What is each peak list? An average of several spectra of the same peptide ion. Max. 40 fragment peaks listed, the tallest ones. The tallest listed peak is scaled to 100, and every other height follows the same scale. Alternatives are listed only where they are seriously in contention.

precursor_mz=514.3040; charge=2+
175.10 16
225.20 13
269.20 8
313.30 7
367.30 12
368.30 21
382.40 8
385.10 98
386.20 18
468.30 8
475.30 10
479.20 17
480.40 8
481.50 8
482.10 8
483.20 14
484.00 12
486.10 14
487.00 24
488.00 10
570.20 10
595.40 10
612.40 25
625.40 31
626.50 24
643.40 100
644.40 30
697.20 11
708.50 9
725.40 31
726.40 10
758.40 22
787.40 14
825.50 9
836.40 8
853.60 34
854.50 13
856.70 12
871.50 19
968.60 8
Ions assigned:
- y1, 175.10
- y5-H2O++, 313.30
- b3-H2O, 367.30
- b3-NH3, 368.30
- b3, 385.10
- b3 13C, 386.20
- b5-NH3, 595.40
- b5, 612.40
- y5, 643.40
- y5 13C, 644.40
- b6, 725.40
- b6 13C, 726.40
- y6, 758.40
- a7, 825.50
- b7-NH3, 836.40
- b7, 853.60
- y7, 871.50
Ranking:
  RIDQVLQR | 99%
Mods: none
Molecular formula: C43H78N16O13
Share of listed intensity explained: 61%
Bond coverage: 6 of 7
Protein match: Nucleoporin nup82 (nup82, Q9P382)
Organism: Schizosaccharomyces pombe
Stretches of unproven order: Q4-V5

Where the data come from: The sample material stems from Schizosaccharomyces pombe. Fragmentation method: CID. MS2 resolution: low (0.5 m/z tolerance).